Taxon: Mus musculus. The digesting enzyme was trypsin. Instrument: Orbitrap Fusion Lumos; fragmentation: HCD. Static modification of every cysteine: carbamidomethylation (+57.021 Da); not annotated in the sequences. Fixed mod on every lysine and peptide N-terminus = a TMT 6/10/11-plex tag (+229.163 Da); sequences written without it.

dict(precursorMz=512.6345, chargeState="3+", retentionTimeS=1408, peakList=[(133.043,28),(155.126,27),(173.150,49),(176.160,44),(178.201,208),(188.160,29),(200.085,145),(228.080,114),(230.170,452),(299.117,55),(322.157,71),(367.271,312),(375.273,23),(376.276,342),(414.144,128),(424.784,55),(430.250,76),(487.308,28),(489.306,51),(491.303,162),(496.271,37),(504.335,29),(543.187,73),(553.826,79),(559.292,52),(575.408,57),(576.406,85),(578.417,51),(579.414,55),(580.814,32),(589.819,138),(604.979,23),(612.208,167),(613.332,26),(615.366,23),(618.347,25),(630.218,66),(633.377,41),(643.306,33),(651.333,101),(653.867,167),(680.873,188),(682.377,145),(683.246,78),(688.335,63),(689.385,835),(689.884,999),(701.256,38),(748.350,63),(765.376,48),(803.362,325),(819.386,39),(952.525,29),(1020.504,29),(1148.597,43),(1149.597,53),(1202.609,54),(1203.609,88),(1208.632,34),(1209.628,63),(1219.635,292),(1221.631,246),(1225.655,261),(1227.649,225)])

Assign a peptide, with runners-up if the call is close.
AEEEDKK (prob. 99%)

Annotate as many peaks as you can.
- y1 +K, 376.276
- y2^2+ +K, 367.271
- y3^2+ +D, 424.784
- y4^2+ +E, 489.306
- y5^2+ +E, 553.826
- y6^2+ +E, 618.347
- b2 +AE, 430.250
- b3 +E, 559.292
- b4 +E, 688.335
- b5 +D, 803.362
- b6^2+ +K, 580.814
- cleaved tag, 230.170